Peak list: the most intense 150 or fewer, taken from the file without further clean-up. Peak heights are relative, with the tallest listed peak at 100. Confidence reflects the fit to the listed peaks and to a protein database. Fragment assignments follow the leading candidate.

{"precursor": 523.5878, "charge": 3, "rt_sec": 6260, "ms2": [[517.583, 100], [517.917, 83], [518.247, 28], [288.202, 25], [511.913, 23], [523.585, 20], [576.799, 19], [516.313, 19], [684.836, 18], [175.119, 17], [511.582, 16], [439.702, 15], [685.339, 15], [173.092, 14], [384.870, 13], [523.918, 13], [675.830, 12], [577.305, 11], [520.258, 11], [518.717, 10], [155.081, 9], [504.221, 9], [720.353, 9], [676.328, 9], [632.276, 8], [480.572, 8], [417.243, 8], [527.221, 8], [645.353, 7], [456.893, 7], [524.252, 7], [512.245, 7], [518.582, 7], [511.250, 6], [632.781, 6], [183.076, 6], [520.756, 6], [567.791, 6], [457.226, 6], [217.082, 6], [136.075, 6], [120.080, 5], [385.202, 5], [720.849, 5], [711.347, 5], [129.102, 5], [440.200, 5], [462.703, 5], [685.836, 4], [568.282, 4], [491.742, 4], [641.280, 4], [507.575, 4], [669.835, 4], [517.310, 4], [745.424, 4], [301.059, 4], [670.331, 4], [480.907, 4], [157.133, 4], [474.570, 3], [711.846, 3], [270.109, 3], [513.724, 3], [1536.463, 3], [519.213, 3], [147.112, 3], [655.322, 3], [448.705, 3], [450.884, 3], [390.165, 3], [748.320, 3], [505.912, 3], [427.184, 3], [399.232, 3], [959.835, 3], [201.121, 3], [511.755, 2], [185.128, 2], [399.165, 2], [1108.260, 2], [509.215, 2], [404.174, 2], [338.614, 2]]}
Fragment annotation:
a_2 173.092
y_1 175.119
b_2-H2O 183.076
internal SI 201.121
internal SE 217.082
b_3-H2O 270.109
y_2 288.202
y_3-H2O 399.232
y_3 417.243
y_12^3 456.893
y_12^3 13C 457.226
y_13^3 480.572
y_13^3 13C 480.907
y_8^2 491.742
y_9-H2O^2 511.250
y_9-H2O^2 13C 511.755
y_4 516.313
p-H2O^3 517.583
p-H2O^3 13C 517.917
p-H2O^3 13C2 518.247
p-H2O^3 13C3 518.582
y_9^2 520.258
y_9^2 13C 520.756
p^3 523.585
p^3 13C 523.918
p^3 13C2 524.252
y_10-H2O^2 567.791
y_10-NH3^2 568.282
y_10^2 576.799
y_10^2 13C 577.305
y_12-H2O^2 675.830
y_12-H2O^2 13C 676.328
y_12^2 684.836
y_12^2 13C 685.339
y_12^2 13C2 685.836
y_13-H2O^2 711.347
y_13-H2O^2 13C 711.846
y_13^2 720.353
y_13^2 13C 720.849
Rank 1: EASEIGSIVEVEIR plus a calcium ion in place of two protons (+37.947 Da), site not determined [90%]
Protein match: Aminomethyltransferase (gcvT, A0ABN3ZFM5)
Taxon: Bacillus atrophaeus

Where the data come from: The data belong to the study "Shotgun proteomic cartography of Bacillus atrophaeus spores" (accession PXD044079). Derived from Bacillus atrophaeus ATCC 9372. Experimental condition: strain: ATCC 9372; material: spores; extract: SDS-PAGE single band, trypsin digest. The protease here was trypsin. Tandem mass spectra were obtained on Q Exactive HF.